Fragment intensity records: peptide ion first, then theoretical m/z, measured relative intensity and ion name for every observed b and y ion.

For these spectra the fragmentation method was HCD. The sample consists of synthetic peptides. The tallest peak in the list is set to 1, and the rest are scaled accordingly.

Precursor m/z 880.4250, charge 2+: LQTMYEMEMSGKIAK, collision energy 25
mz:147.1128 ab:0.20 y1
mz:218.1499 ab:0.27 y2
mz:242.1499 ab:0.84 b2
mz:331.2340 ab:0.26 y3
mz:343.1976 ab:0.42 b3
mz:603.3824 ab:0.27 y6
mz:734.4229 ab:0.25 y7
mz:759.8537 ab:0.88 y13^2+
mz:823.8830 ab:0.41 y14^2+
mz:863.4655 ab:0.21 y8
mz:994.5060 ab:0.57 y9
mz:1123.5486 ab:0.65 y10
mz:1286.6119 ab:0.93 y11
mz:1417.6525 ab:0.32 y12
mz:1518.7001 ab:1.00 y13

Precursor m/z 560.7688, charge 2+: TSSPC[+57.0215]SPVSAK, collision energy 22
mz:147.1128 ab:0.02 y1
mz:189.0870 ab:0.15 b2
mz:218.1499 ab:0.02 y2
mz:276.1190 ab:0.07 b3
mz:305.1819 ab:0.04 y3
mz:373.1718 ab:0.01 b4
mz:374.6866 ab:0.01 y7^2+
mz:423.2129 ab:1.00 y8^2+
mz:466.7289 ab:0.99 y9^2+
mz:501.3031 ab:0.05 y5
mz:510.2449 ab:0.03 y10^2+
mz:533.2025 ab:0.02 b5
mz:588.3351 ab:0.06 y6
mz:620.2344 ab:0.01 b6
mz:748.3658 ab:0.05 y7
mz:816.3557 ab:0.02 b8
mz:845.4186 ab:0.56 y8
mz:903.3876 ab:0.01 b9
mz:932.4506 ab:0.22 y9
mz:974.4247 ab:0.01 b10
mz:1019.4826 ab:0.02 y10

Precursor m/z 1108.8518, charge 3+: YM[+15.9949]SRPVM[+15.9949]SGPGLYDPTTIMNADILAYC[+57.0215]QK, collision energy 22
mz:147.1128 ab:0.07 y1
mz:275.1714 ab:0.15 y2
mz:435.2020 ab:0.60 y3
mz:554.2391 ab:0.17 b4
mz:598.2654 ab:0.93 y4
mz:654.8074 ab:0.54 b12^2+
mz:663.8127 ab:0.06 y11^2+
mz:669.3025 ab:0.71 y5
mz:736.3391 ab:0.55 b13^2+
mz:750.3604 ab:0.17 b6
mz:782.3865 ab:0.63 y6
mz:793.8525 ab:1.00 b14^2+
mz:869.9288 ab:1.00 y15^2+
mz:892.9028 ab:0.16 b16^2+
mz:895.4706 ab:0.25 y7
mz:897.3958 ab:0.14 b7
mz:927.4423 ab:0.25 y16^2+
mz:943.4266 ab:0.27 b17^2+
mz:984.4277 ab:0.07 b8
mz:999.9686 ab:0.50 b18^2+
mz:1008.9739 ab:0.13 y17^2+
mz:1010.4976 ab:0.55 y8
mz:1041.4492 ab:0.16 b9
mz:1065.4889 ab:0.36 b19^2+
mz:1142.5531 ab:0.07 y20^2+
mz:1158.0289 ab:0.16 b21^2+
mz:1195.5776 ab:0.62 y10
mz:1215.5424 ab:0.16 b22^2+
mz:1308.6075 ab:0.23 b12
mz:1326.6180 ab:1.00 y11
mz:1328.6265 ab:0.48 b24^2+
mz:1364.1450 ab:0.14 b25^2+
mz:1439.7021 ab:0.30 y12
mz:1540.7498 ab:0.08 y13
mz:1586.6978 ab:0.31 b14
mz:1589.7212 ab:0.08 b28^2+
mz:1853.8772 ab:0.16 y16

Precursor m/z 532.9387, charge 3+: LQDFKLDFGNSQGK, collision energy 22
mz:147.1128 ab:0.01 y1
mz:204.1343 ab:0.01 y2
mz:242.1499 ab:0.17 b2
mz:267.1375 ab:0.01 y5^2+
mz:295.6483 ab:0.01 y6^2+
mz:316.6738 ab:0.01 b5^2+
mz:332.1928 ab:0.01 y3
mz:357.1768 ab:0.02 b3
mz:369.1825 ab:0.02 y7^2+
mz:373.2158 ab:0.01 b6^2+
mz:419.2249 ab:0.01 y4
mz:426.6960 ab:0.01 y8^2+
mz:430.7292 ab:0.02 b7^2+
mz:483.2380 ab:0.01 y9^2+
mz:504.2635 ab:0.02 b8^2+
mz:533.2678 ab:1.00 y5
mz:547.2855 ab:0.01 y10^2+
mz:589.7957 ab:0.01 b10^2+
mz:590.2892 ab:0.03 y6
mz:620.8196 ab:0.04 y11^2+
mz:632.3402 ab:0.01 b5
mz:678.3331 ab:0.35 y12^2+
mz:697.3409 ab:0.01 b12^2+
mz:725.8517 ab:0.01 b13^2+
mz:737.3577 ab:0.02 y7
mz:742.3624 ab:0.08 y13^2+
mz:745.4243 ab:0.01 b6
mz:852.3846 ab:0.01 y8
mz:860.4512 ab:0.01 b7
mz:965.4687 ab:0.01 y9
mz:1007.5197 ab:0.01 b8
mz:1064.5411 ab:0.01 b9
mz:1093.5636 ab:0.01 y10
mz:1240.6321 ab:0.01 y11

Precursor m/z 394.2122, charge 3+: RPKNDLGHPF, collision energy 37
mz:166.0863 ab:0.04 y1
mz:191.6317 ab:0.01 b3^2+
mz:229.1133 ab:0.01 y4^2+
mz:248.6532 ab:0.03 b4^2+
mz:254.1611 ab:0.33 b2
mz:263.1390 ab:1.00 y2
mz:306.1666 ab:0.05 b5^2+
mz:382.2561 ab:0.18 b3
mz:391.2194 ab:0.01 b7^2+
mz:400.1979 ab:0.02 y3
mz:457.2194 ab:0.09 y4
mz:459.7488 ab:0.06 b8^2+
mz:496.2990 ab:0.07 b4
mz:570.3035 ab:0.03 y5
mz:611.3260 ab:0.23 b5
mz:685.3304 ab:0.01 y6
mz:724.4100 ab:0.02 b6
mz:781.4315 ab:0.14 b7
mz:799.3734 ab:0.01 y7

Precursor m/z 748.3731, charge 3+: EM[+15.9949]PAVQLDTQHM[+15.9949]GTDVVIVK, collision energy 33
mz:147.1128 ab:0.45 y1
mz:246.1812 ab:0.35 y2
mz:277.0853 ab:0.38 b2
mz:359.2653 ab:0.26 y3
mz:458.3337 ab:0.08 y4
mz:557.4021 ab:0.07 y5
mz:557.7999 ab:0.05 y10^2+
mz:672.3530 ab:0.06 y12^2+
mz:729.8665 ab:0.08 y13^2+
mz:785.3862 ab:0.20 b7
mz:786.4085 ab:0.08 y14^2+
mz:850.4378 ab:0.15 y15^2+
mz:899.9720 ab:0.06 y16^2+
mz:935.4906 ab:0.18 y17^2+
mz:977.5336 ab:0.06 y9
mz:984.0170 ab:0.31 y18^2+
mz:1001.4608 ab:1.00 b9

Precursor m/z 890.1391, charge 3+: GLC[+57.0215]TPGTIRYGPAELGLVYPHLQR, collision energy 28
mz:171.1128 ab:0.10 b2
mz:175.1190 ab:0.04 y1
mz:277.1639 ab:0.03 y4^2+
mz:303.1775 ab:0.02 y2
mz:325.6903 ab:0.10 y5^2+
mz:331.1435 ab:0.23 b3
mz:407.2219 ab:0.07 y6^2+
mz:416.2616 ab:0.03 y3
mz:432.1911 ab:0.07 b4
mz:456.7561 ab:0.04 y7^2+
mz:513.2982 ab:0.02 y8^2+
mz:541.8089 ab:0.03 y9^2+
mz:553.3205 ab:0.02 y4
mz:598.3510 ab:0.04 y10^2+
mz:650.3733 ab:0.41 y5
mz:662.8723 ab:0.02 y11^2+
mz:737.3614 ab:0.07 b14^2+
mz:793.9034 ab:0.06 b15^2+
mz:813.4366 ab:0.43 y6
mz:822.4141 ab:0.08 b16^2+
mz:878.9562 ab:0.10 b17^2+
mz:912.5050 ab:0.21 y7
mz:928.4904 ab:0.06 b18^2+
mz:935.0101 ab:0.03 y16^2+
mz:991.5522 ab:0.04 y17^2+
mz:1010.0220 ab:0.03 b19^2+
mz:1025.5891 ab:0.07 y8
mz:1042.0760 ab:0.02 y18^2+
mz:1070.5867 ab:0.06 y19^2+
mz:1082.6106 ab:0.23 y9
mz:1119.1132 ab:1.00 y20^2+
mz:1169.6370 ab:0.21 y21^2+
mz:1195.6946 ab:0.05 y10
mz:1249.6522 ab:0.08 y22^2+
mz:1473.7155 ab:0.03 b14

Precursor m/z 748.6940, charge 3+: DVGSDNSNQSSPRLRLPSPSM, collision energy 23
mz:150.0583 ab:0.02 y1
mz:215.1026 ab:0.27 b2
mz:272.1241 ab:0.07 b3
mz:334.1431 ab:0.01 y3
mz:359.1561 ab:0.04 b4
mz:474.1831 ab:0.03 b5
mz:577.3292 ab:0.02 y10^2+
mz:620.8452 ab:0.05 y11^2+
mz:664.3612 ab:0.06 y12^2+
mz:728.3904 ab:0.04 y13^2+
mz:785.4119 ab:0.07 y14^2+
mz:828.9279 ab:0.13 y15^2+
mz:885.9494 ab:0.18 y16^2+
mz:943.4629 ab:0.25 y17^2+
mz:986.9789 ab:0.14 y18^2+
mz:1015.4896 ab:1.00 y19^2+
mz:1048.0118 ab:0.01 b20^2+

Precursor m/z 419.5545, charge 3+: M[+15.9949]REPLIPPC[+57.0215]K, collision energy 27
mz:147.1128 ab:0.12 y1
mz:217.0968 ab:0.01 b3^2+
mz:251.1281 ab:0.28 y4^2+
mz:265.6232 ab:0.12 b4^2+
mz:307.1435 ab:0.09 y2
mz:378.7073 ab:0.01 b6^2+
mz:404.1962 ab:0.27 y3
mz:433.1864 ab:0.12 b3
mz:475.7600 ab:0.02 b8^2+
mz:501.2490 ab:1.00 y4
mz:530.2391 ab:0.12 b4
mz:614.3331 ab:0.05 y5
mz:643.3232 ab:0.85 b5
mz:756.4073 ab:0.10 b6

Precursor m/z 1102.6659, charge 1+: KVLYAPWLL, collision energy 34
mz:228.1707 ab:0.05 b2
mz:245.1860 ab:0.04 y2
mz:341.2547 ab:0.14 b3
mz:431.2653 ab:0.17 y3
mz:504.3181 ab:0.14 b4
mz:528.3181 ab:0.71 y4
mz:575.3552 ab:1.00 b5
mz:599.3552 ab:0.23 y5
mz:672.4079 ab:0.06 b6
mz:762.4185 ab:0.01 y6
mz:858.4872 ab:0.13 b7
mz:971.5713 ab:0.21 b8

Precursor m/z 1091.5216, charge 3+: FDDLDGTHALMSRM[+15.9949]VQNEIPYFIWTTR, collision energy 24
mz:175.1190 ab:0.09 y1
mz:377.2143 ab:0.03 y3
mz:378.1296 ab:0.13 b3
mz:491.2137 ab:0.03 b4
mz:542.2847 ab:0.06 y8^2+
mz:563.2936 ab:0.07 y4
mz:606.2406 ab:0.09 b5
mz:676.3777 ab:0.04 y5
mz:764.3098 ab:0.04 b7
mz:901.3687 ab:0.12 b8
mz:972.4058 ab:0.09 b9
mz:974.4380 ab:0.04 b17^2+
mz:986.5094 ab:0.03 y7
mz:1029.0173 ab:0.04 y16^2+
mz:1038.9594 ab:0.11 b18^2+
mz:1083.5621 ab:1.00 y8
mz:1094.5375 ab:0.04 y17^2+
mz:1151.0796 ab:0.04 y18^2+
mz:1186.5981 ab:0.05 y19^2+
mz:1196.6462 ab:0.08 y9
mz:1255.1276 ab:0.04 y20^2+
mz:1325.6888 ab:0.03 y10
mz:1439.7318 ab:0.03 y11

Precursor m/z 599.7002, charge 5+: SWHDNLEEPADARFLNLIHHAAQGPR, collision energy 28
mz:175.1190 ab:0.01 y1
mz:274.1186 ab:0.01 b2
mz:320.6273 ab:0.01 b5^2+
mz:329.1932 ab:0.01 y3
mz:368.6961 ab:0.07 y7^2+
mz:377.1694 ab:0.02 b6^2+
mz:411.1775 ab:0.02 b3
mz:437.2256 ab:0.08 y8^2+
mz:441.6907 ab:0.06 b7^2+
mz:457.2518 ab:0.01 y4
mz:493.7676 ab:0.02 y9^2+
mz:506.2120 ab:0.03 b8^2+
mz:526.2045 ab:0.02 b4
mz:528.2889 ab:0.03 y5
mz:550.3096 ab:0.01 y10^2+
mz:554.7383 ab:0.01 b9^2+
mz:567.6534 ab:0.16 y15^3+
mz:599.3260 ab:0.08 y6
mz:605.9957 ab:0.06 y16^3+
mz:607.3311 ab:0.02 y11^2+
mz:629.6747 ab:0.10 y17^3+
mz:640.2474 ab:0.09 b5
mz:662.0256 ab:1.00 y18^3+
mz:705.0399 ab:0.28 y19^3+
mz:736.3849 ab:0.10 y7
mz:737.4073 ab:0.02 y13^2+
mz:748.0540 ab:0.11 y20^3+
mz:753.3315 ab:0.13 b6
mz:873.4438 ab:0.03 y8
mz:882.3741 ab:0.10 b7
mz:944.0084 ab:0.01 y17^2+
mz:1011.4166 ab:0.07 b8

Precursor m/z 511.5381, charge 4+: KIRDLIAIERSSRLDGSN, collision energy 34
mz:133.0608 ab:0.20 y1
mz:220.0928 ab:0.02 y2
mz:242.1863 ab:0.01 b2
mz:257.1608 ab:0.07 b4^2+
mz:277.1143 ab:0.01 y3
mz:313.7029 ab:0.07 b5^2+
mz:370.2449 ab:0.06 b6^2+
mz:405.7634 ab:0.01 b7^2+
mz:513.3143 ab:0.06 b4
mz:513.6423 ab:0.01 b13^3+
mz:560.7707 ab:0.06 y10^2+
mz:589.6794 ab:0.09 b15^3+
mz:601.3220 ab:0.14 y16^3+
mz:608.6865 ab:0.05 b16^3+
mz:617.3127 ab:0.26 y11^2+
mz:626.3984 ab:0.09 b5
mz:637.6972 ab:0.14 b17^3+
mz:639.0167 ab:0.63 y17^3+
mz:652.8313 ab:1.00 y12^2+
mz:709.3734 ab:0.14 y13^2+
mz:739.4825 ab:0.02 b6
mz:765.9153 ab:0.08 y14^2+
mz:823.4288 ab:0.02 y15^2+
mz:835.3904 ab:0.02 y8